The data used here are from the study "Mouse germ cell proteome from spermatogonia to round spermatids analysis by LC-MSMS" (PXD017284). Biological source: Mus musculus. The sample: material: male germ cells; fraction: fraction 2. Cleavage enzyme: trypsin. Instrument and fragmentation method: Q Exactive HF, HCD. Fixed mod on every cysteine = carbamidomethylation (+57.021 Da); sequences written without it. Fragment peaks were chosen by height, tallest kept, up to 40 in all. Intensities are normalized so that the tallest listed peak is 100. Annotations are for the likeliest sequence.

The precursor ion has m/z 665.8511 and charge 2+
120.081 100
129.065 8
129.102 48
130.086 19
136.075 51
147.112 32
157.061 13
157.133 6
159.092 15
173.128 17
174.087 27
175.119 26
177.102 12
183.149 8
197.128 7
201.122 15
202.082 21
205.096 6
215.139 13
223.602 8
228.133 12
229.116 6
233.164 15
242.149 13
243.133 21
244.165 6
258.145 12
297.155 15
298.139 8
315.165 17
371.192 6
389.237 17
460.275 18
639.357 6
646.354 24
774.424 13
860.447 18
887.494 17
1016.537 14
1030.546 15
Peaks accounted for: 147.112 is y1, 389.237 is y3, 460.275 is y4, 646.354 is y5, 887.494 is y7, 1016.537 is y8, 202.082 is b2, 315.165 is b3, 129.102 is y1-H2O, 130.086 is y1-NH3, 258.145 is y2-H2O, 297.155 is b3-H2O, 298.139 is b3-NH3, 174.087 is a2, 371.192 is internal-ELQ, 159.092 is imm. W
Best match: NSLELQWALEK
Chance of being right: 99%
Mods: none
Elemental formula: C60H95N15O19
Theoretical neutral mass: 1329.6929 Da
Precursor error: -3.9 ppm
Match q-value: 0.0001
Protein match: A-kinase anchor protein 9 (Akap9, Q70FJ1)
Location: 3107-3117
Organism: Mus musculus
Stretches of unproven order: N1-S2, L5-Q6, L9-E10